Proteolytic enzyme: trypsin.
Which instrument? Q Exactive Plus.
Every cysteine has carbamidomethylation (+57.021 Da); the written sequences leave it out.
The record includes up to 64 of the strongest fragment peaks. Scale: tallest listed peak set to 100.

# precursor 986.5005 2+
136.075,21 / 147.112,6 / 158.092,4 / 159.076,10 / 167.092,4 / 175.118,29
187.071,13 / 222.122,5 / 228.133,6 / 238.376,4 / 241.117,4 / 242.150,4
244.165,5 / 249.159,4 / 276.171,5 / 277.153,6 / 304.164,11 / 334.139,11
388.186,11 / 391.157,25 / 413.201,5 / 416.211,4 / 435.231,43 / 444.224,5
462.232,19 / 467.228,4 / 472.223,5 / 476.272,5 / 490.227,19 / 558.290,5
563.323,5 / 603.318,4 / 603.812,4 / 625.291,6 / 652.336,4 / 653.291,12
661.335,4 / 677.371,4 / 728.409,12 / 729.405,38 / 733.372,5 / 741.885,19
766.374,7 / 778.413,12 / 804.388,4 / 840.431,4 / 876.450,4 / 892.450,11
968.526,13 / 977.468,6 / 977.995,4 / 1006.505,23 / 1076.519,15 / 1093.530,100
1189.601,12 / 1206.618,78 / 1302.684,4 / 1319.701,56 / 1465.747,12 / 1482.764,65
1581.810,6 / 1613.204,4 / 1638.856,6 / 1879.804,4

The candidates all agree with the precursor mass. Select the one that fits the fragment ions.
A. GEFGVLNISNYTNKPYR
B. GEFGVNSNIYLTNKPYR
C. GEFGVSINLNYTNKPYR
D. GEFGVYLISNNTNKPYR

Chosen: D (GEFGVYLISNNTNKPYR).

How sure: 99%
Identified fragments:
immonium Y 136.08
y1-NH3 158.09
a2 159.08
y1 175.12
b2 187.07
YL-CO internal 249.16
YL internal 277.15
FGV internal 304.16
b3 334.14
b4 391.16
y3 435.23
a5 462.23
FGVY internal 467.23
b5-H2O 472.22
b5 490.23
y4 563.32
y10 2+ 603.81
a6 625.29
b6 653.29
y5 677.37
y12-NH3 2+ 733.37
y12 2+ 741.89
b7 766.37
y6 778.41
y7 892.45
y8 1006.51
y9-NH3 1076.52
y9 1093.53
y10-NH3 1189.60
y10 1206.62
y11-NH3 1302.68
y11 1319.70
y12-NH3 1465.75
y12 1482.76
y14 1638.86